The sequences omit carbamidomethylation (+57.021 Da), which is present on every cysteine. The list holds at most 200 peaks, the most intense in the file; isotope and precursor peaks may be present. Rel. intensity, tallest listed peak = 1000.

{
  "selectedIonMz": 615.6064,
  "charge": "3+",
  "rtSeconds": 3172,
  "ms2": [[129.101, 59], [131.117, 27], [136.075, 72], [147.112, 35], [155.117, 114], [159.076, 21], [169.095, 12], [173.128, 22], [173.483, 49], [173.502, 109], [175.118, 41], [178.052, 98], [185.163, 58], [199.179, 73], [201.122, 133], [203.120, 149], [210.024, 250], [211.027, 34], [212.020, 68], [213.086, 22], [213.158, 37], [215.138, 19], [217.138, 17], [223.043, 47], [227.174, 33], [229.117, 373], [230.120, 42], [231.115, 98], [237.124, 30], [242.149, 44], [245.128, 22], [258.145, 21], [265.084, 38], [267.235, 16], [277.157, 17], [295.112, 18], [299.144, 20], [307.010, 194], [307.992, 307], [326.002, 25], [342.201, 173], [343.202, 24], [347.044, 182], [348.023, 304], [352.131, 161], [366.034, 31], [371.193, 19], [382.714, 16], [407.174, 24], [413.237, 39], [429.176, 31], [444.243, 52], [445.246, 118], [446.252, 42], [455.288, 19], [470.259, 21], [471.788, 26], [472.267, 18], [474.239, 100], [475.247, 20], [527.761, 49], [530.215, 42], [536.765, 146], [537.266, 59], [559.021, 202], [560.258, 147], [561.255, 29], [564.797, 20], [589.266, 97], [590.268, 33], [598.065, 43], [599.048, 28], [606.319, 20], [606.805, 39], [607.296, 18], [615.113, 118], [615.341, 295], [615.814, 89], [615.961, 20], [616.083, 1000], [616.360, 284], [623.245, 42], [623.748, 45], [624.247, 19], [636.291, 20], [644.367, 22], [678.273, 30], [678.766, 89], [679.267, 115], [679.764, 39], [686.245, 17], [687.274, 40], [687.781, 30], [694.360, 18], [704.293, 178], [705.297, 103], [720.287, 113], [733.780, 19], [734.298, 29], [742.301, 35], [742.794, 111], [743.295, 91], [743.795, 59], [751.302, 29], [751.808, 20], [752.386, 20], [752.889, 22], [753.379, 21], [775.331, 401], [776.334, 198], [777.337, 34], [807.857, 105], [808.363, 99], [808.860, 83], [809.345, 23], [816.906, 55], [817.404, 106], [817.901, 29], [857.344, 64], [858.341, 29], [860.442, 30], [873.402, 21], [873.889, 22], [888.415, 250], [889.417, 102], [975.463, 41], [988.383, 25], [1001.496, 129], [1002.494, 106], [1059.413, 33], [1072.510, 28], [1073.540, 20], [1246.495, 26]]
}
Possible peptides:
1) VMLQQGEAMHCPQCR	very high, 99%
Mods: only the fixed ones | Calculated mass: 1843.7950 Da | Explained intensity: 16% | Bonds covered: 10 of 14 | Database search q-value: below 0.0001 | Protein match: RanBP-type and C3HC4-type zinc finger-containing protein 1 (Rbck1, Q9WUB0) | Location: 435-449 | Observed mass: 1843.797 Da | Order not fixed by the main ion series: V1-M2, G6-E7, P12-C14
Peak identities:
352.131: y5-NH3++
203.120: a2
560.258: y4
679.267: y11-NH3++ 13C
720.287: y5
742.794: y12-NH3++
231.115: b2
743.295: y12-NH3++ 13C
678.766: y11-NH3++
857.344: y6
743.795: y12-NH3++ 13C2
623.748: y10++ 13C
530.215: y8++
623.245: y10++
175.118: y1
687.274: y11++
679.764: y11-NH3++ 13C2
742.301: y12-H2O++
1059.413: y8
429.176: y6++
687.781: y11++ 13C
678.273: y11-H2O++
858.341: y6 13C
751.302: y12++
988.383: y7
751.808: y12++ 13C
624.247: y10++ 13C2

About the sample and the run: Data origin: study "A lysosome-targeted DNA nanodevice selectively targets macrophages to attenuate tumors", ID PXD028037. Sample: Mus musculus. Proteins were subjected to digestion with trypsin. Measured on Orbitrap Fusion Lumos (HCD).